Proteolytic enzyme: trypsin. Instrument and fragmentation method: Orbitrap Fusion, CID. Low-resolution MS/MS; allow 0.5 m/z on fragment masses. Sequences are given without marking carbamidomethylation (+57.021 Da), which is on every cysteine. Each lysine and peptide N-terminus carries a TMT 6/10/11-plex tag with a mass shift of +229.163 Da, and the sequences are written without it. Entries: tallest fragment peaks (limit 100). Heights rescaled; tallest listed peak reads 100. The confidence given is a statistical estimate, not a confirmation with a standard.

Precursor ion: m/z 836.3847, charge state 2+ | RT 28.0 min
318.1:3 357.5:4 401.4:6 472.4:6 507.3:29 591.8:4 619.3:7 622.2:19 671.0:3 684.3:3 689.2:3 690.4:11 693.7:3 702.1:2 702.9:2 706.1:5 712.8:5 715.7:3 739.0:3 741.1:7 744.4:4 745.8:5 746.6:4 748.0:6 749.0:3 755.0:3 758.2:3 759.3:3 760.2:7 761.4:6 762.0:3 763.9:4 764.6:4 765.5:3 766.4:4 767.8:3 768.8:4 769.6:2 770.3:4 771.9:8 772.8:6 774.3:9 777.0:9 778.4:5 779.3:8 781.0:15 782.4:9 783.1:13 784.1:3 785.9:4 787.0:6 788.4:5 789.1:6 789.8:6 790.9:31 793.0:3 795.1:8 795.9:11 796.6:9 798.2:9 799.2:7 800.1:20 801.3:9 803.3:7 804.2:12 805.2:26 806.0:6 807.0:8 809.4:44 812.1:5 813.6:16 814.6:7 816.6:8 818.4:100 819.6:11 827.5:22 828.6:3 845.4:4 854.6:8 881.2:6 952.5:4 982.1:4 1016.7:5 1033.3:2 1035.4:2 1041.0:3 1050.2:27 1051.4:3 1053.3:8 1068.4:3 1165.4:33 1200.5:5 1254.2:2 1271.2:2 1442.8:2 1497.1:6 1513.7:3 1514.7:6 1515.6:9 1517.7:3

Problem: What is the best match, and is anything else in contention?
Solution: GNAFATGSDDATCR - 99%

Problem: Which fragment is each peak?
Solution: y2-NH3 (318.1), y4 (507.3), b4 (619.3), y5 (622.2), b5 (690.4), b6-NH3 (774.3), p-H2O++ (827.5), y10-H2O (1035.4), y10 (1053.3), b10 (1165.4), y11 (1200.5)

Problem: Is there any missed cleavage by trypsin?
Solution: None.

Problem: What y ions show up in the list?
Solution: y4, y5, y10 and y11.

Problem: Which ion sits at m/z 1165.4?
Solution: m/z 1165.4 is b10: the first 10 residues (GNAFATGSDD), charge 1+.